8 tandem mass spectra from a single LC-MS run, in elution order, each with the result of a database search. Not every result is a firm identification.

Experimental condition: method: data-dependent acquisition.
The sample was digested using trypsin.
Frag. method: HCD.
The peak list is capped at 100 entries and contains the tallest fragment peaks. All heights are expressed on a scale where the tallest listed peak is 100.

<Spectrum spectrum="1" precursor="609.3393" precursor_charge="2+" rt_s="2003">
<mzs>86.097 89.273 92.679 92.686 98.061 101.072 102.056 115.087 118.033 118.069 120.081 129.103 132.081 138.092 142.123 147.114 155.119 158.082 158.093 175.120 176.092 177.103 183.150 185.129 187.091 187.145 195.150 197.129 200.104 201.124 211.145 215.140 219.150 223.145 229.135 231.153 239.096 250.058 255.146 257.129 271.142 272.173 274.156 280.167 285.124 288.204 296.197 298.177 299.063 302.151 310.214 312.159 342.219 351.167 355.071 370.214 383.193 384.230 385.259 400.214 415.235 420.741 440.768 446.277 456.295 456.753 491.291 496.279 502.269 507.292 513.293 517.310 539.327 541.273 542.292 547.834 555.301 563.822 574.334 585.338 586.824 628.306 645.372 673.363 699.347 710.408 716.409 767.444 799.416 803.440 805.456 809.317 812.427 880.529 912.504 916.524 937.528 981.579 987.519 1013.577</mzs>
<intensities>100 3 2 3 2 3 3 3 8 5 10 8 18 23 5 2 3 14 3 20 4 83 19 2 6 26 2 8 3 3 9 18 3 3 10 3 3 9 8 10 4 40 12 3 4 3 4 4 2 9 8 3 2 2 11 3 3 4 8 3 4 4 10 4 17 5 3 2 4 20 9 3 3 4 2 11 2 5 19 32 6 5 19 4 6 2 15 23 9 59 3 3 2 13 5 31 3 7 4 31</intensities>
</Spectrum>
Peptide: [Carbamidomethyl]-FPISAAGAASLR (prob. 0.85); else anything else (prob. 0.15)
Annotation: 86.097 is immonium L/I, 120.081 is immonium F, 158.093 is y1-NH3, 175.120 is y1, 177.103 is a1, 183.150 is internal-PI-CO, 200.104 is internal-AAG, 201.124 is internal-IS, 211.145 is internal-PI, 271.142 is internal-AAGA, 274.156 is a2, 280.167 is internal-PIS-H2O, 288.204 is y2, 298.177 is internal-PIS, 302.151 is b2, 415.235 is b3, 446.277 is y4, 502.269 is b4, 507.292 is y11 2+, 517.310 is y5, 555.301 is b5-H2O, 574.334 is y6, 645.372 is y7, 716.409 is y8, 803.440 is y9, 916.524 is y10, 1013.577 is y11

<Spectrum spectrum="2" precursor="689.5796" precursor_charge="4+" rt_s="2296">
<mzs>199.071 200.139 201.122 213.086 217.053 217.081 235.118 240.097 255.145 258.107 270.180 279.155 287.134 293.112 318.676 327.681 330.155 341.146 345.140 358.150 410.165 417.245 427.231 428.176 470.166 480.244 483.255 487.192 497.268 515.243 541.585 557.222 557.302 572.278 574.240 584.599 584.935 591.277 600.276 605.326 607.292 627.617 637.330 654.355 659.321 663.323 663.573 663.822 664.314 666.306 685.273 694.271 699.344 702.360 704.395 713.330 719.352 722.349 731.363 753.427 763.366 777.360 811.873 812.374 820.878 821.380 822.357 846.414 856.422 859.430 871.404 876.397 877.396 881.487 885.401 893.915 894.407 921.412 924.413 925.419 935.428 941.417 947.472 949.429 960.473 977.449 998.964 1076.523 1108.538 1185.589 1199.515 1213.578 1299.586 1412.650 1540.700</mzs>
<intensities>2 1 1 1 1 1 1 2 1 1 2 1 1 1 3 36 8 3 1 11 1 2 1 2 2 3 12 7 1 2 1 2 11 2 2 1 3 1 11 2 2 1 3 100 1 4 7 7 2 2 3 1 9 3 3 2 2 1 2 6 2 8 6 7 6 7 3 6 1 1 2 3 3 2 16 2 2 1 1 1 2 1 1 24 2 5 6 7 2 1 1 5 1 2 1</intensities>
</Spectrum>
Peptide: [Acetyl]-M[Oxidation]ATPHINAEMGDFADVVLMPGDPLR (prob. 0.30); else anything else (prob. 0.70)
Annotation: 279.155 is y5 2+, 318.676 is y6-H2O 2+, 327.681 is y6 2+, 480.244 is internal-PGDPL, 483.255 is y4-NH3, 557.302 is y5, 637.330 is y6-NH3, 654.355 is y6, 876.397 is b8-H2O, 877.396 is b8-H2O isotope, 894.407 is b8

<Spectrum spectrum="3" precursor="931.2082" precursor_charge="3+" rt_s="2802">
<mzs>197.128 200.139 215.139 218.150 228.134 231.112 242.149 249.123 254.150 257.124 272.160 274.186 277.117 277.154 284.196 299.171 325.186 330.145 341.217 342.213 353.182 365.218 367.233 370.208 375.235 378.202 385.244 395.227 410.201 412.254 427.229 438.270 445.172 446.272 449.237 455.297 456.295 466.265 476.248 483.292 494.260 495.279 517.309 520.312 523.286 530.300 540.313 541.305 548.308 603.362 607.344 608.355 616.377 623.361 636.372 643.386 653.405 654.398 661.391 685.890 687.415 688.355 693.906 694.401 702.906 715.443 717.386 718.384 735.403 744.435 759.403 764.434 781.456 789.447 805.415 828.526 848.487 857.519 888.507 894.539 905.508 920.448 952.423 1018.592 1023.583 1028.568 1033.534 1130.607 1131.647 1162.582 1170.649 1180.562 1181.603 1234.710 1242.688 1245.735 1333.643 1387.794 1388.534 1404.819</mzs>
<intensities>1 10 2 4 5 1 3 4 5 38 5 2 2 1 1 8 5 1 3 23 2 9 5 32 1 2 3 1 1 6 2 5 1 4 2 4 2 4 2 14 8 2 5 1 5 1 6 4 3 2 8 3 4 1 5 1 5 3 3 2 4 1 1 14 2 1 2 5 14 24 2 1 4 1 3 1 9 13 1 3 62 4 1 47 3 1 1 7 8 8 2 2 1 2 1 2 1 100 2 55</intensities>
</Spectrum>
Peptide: AANIIGIQIEFAKVILAGEVST[Dehydrated]PVTVR (prob. 0.15); else AANIIGIQIEFAKVILAGE[Dehydrated]VSTPVTVR (prob. 0.10); else AANIIGIQIEFAKVILAGEVS[Dehydrated]TPVTVR (prob. 0.05); else anything else (prob. 0.70)
Annotation (best match): 242.149 is internal-LAG, 257.124 is b3, 274.186 is y2, 284.196 is internal-IIG, 299.171 is internal-ANI, 341.217 is internal-NII, 342.213 is a4, 353.182 is b4-NH3, 370.208 is b4, 375.235 is y3, 412.254 is internal-ANII, 446.272 is internal-FAKV, 455.297 is a5, 456.295 is y4-H2O, 466.265 is b5-NH3, 476.248 is internal-EFAK, 483.292 is b5, 523.286 is b6-NH3, 540.313 is b6, 636.372 is b7-NH3, 654.398 is y6, 702.906 is y14-H2O 2+, 764.434 is b8-NH3, 781.456 is b8, 894.539 is b9, 1023.583 is b10, 1170.649 is b11, 1404.819 is y14-H2O

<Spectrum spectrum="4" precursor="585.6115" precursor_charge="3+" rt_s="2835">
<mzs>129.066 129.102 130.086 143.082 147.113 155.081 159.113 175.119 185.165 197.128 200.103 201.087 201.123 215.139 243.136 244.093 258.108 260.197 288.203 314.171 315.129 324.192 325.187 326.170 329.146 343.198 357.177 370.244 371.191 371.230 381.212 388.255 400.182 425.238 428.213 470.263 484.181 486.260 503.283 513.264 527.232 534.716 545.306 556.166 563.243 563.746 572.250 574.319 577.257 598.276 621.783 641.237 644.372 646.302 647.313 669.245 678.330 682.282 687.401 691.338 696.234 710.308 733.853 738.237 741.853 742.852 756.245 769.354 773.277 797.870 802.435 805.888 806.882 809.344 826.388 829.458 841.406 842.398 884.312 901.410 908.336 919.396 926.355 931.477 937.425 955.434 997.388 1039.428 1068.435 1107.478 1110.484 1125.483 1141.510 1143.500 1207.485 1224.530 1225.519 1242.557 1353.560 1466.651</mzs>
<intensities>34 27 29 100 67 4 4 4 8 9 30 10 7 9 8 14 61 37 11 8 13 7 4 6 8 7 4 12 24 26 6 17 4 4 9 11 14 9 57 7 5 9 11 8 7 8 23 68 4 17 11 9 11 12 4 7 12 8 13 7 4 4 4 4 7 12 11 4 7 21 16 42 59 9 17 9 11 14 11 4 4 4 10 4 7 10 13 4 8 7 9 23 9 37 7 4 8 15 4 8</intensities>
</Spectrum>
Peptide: AAGAELVGMEDLADQIK + an aluminium ion in place of three protons (+23.958 Da) (site open) (prob. 0.90)
Annotation: 129.066 is internal-AG, 129.102 is y1-H2O, 130.086 is y1-NH3, 143.082 is b2, 147.113 is y1, 200.103 is b3, 201.087 is internal-AE, 243.136 is y4-H2O 2+, 244.093 is internal-DQ, 258.108 is internal-GAE, 260.197 is y2, 314.171 is internal-AEL, 315.129 is internal-ADQ, 329.146 is internal-AGAE, 357.177 is internal-DQI, 370.244 is y3-H2O, 371.191 is internal-GAEL, 371.230 is y3-NH3, 388.255 is y3, 400.182 is b5, 428.213 is internal-LADQ, 486.260 is y4-NH3, 503.283 is y4, 513.264 is b6, 563.243 is y10-H2O 2+, 563.746 is y10-H2O 2+ isotope, 572.250 is y10 2+, 574.319 is y5, 621.783 is y11 2+, 678.330 is y12 2+, 687.401 is y6, 742.852 is y13 2+, 769.354 is y14-H2O 2+, 797.870 is y15-H2O 2+, 806.882 is y15 2+, 826.388 is y7, 842.398 is y16 2+, 937.425 is y8-H2O, 955.434 is y8, 1068.435 is b11, 1125.483 is y10-H2O, 1143.500 is y10, 1242.557 is y11

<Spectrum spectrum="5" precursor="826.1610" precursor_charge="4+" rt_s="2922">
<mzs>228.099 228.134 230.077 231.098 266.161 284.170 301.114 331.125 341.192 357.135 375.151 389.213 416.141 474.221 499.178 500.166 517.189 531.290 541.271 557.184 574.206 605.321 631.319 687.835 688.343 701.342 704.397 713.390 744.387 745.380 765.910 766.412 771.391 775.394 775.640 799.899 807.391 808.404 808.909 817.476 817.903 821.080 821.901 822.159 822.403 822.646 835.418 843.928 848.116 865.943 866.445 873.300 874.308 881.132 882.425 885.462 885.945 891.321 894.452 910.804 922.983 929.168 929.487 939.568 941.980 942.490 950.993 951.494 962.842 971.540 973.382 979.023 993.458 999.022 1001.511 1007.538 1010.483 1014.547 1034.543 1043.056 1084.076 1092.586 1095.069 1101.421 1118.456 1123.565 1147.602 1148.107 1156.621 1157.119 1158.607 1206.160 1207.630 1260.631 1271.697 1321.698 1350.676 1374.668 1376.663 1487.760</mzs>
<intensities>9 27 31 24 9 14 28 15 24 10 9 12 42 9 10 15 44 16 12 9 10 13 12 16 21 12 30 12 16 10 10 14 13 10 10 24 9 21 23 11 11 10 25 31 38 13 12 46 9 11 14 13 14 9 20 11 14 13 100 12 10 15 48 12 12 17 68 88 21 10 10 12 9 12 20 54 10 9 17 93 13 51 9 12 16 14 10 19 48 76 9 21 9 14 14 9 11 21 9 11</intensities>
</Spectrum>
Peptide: DANDTGSTEVQVALLTAQINHLQGHFAE[Carbamidomethyl]HK (prob. 0.35); else DANDTGSTEVQVALLTAQINHLQGHFAEH[Carbamidomethyl]K (prob. 0.25); else DANDTGSTEVQVALLTAQINHLQGH[Carbamidomethyl]FAEHK (prob. 0.10); else anything else (prob. 0.30)
Annotation (best match): 228.134 is internal-VQ, 230.077 is internal-ND, 231.098 is internal-TE, 266.161 is y2-H2O, 284.170 is y2, 301.114 is b3, 331.125 is internal-NDT, 375.151 is internal-GSTE, 416.141 is b4, 499.178 is b5-H2O, 500.166 is b5-NH3, 517.189 is b5, 541.271 is y4, 557.184 is b6-NH3, 574.206 is b6, 687.835 is y11 2+, 688.343 is y5, 744.387 is y12 2+, 799.899 is y13-NH3 2+, 807.391 is y6-H2O, 808.404 is y13 2+, 808.909 is y13 2+ isotope, 821.901 is p-NH3 4+, 822.159 is p-NH3 4+ isotope, 822.403 is p-NH3 4+ 2nd isotope, 822.646 is p-NH3 4+ 3rd isotope, 835.418 is y14-NH3 2+, 843.928 is y14 2+, 874.308 is b9-NH3, 881.132 is y23 3+, 882.425 is y7, 885.945 is y15-NH3 2+, 891.321 is b9, 894.452 is y15 2+, 941.980 is y16-H2O 2+, 942.490 is y16-NH3 2+, 950.993 is y16 2+, 951.494 is y16 2+ isotope, 962.842 is y26 3+, 973.382 is b10-NH3, 993.458 is y8-NH3, 999.022 is y17-NH3 2+, 1007.538 is y17 2+, 1010.483 is y8, 1034.543 is y18-NH3 2+, 1043.056 is y18 2+, 1084.076 is y19-NH3 2+, 1092.586 is y19 2+, 1101.421 is b11-NH3, 1118.456 is b11, 1123.565 is y9, 1147.602 is y20-H2O 2+, 1148.107 is y20-NH3 2+, 1156.621 is y20 2+, 1157.119 is y20 2+ isotope, 1206.160 is y21 2+, 1260.631 is y10, 1374.668 is y11, 1487.760 is y12

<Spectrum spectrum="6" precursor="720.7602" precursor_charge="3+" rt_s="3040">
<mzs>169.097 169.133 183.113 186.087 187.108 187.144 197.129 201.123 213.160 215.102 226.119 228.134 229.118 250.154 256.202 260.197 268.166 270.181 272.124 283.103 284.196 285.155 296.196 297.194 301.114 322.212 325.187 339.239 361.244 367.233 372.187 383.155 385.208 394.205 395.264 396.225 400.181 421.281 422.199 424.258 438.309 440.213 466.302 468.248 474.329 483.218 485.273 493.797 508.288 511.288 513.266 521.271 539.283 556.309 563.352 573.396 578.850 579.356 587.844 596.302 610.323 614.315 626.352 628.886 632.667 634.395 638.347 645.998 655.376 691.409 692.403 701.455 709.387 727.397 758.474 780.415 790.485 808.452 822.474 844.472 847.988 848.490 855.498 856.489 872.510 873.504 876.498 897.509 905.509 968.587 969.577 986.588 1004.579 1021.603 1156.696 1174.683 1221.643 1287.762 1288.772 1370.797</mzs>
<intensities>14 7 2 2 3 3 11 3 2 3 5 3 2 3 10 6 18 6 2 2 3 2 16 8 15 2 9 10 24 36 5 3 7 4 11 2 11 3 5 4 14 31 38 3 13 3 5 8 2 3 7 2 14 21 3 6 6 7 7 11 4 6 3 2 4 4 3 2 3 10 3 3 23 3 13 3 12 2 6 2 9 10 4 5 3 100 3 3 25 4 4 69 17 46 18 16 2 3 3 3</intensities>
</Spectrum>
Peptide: APVVVPAGVDVK[Carbamyl]INGQVITIK (prob. 0.90)
Annotation: 169.097 is b2, 226.119 is internal-PAG, 228.134 is internal-AGV, 250.154 is b3-H2O, 260.197 is y2, 268.166 is b3, 272.124 is internal-GVD, 285.155 is internal-ING, 296.196 is internal-PVV, 325.187 is internal-VPAG, 339.239 is a4, 361.244 is y3, 367.233 is b4, 395.264 is internal-PVVV, 438.309 is a5, 440.213 is internal-PAGVD, 466.302 is b5, 474.329 is y4, 485.273 is internal-VDVK[Carbamyl], 539.283 is internal-PAGVDV, 563.352 is b6, 573.396 is y5, 578.850 is y10 2+, 579.356 is y10 2+ isotope, 634.395 is b7, 691.409 is b8, 701.455 is y6, 758.474 is y7, 790.485 is b9, 847.988 is y16 2+, 848.490 is y16 2+ isotope, 855.498 is y8-NH3, 872.510 is y8, 905.509 is b10, 968.587 is y9-NH3, 1004.579 is b11, 1156.696 is y10, 1288.772 is b13, 1370.797 is y12

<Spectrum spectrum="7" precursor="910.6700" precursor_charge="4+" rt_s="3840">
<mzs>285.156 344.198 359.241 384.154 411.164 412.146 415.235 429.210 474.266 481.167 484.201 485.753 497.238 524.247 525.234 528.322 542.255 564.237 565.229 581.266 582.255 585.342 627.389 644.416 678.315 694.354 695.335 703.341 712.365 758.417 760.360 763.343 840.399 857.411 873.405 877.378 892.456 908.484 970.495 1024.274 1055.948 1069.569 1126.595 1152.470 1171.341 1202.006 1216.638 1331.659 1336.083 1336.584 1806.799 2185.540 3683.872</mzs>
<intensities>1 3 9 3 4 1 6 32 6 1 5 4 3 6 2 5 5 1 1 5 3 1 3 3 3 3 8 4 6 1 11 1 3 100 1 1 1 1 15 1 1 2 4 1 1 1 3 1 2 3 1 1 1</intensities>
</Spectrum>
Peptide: no peptide assigned

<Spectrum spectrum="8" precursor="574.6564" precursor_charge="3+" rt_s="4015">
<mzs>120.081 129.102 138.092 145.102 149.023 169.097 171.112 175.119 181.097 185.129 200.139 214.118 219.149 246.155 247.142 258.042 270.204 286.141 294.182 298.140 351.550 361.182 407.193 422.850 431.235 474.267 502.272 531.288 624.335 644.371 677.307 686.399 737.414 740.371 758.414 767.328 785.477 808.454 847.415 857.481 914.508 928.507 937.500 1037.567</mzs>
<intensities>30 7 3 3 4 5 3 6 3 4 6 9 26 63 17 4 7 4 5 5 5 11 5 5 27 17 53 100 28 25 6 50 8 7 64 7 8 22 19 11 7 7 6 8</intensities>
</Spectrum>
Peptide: AE[Dehydrated]LEAKLAEVLAAANAR (prob. 0.45); else AELE[Dehydrated]AKLAEVLAAANAR (prob. 0.40); else anything else (prob. 0.15)
Annotation (best match): 175.119 is y1, 214.118 is internal-AAA, 246.155 is y2, 407.193 is b4-H2O, 431.235 is y4, 502.272 is y5, 624.335 is b6, 686.399 is y7, 737.414 is b7, 808.454 is b8, 914.508 is y9, 937.500 is b9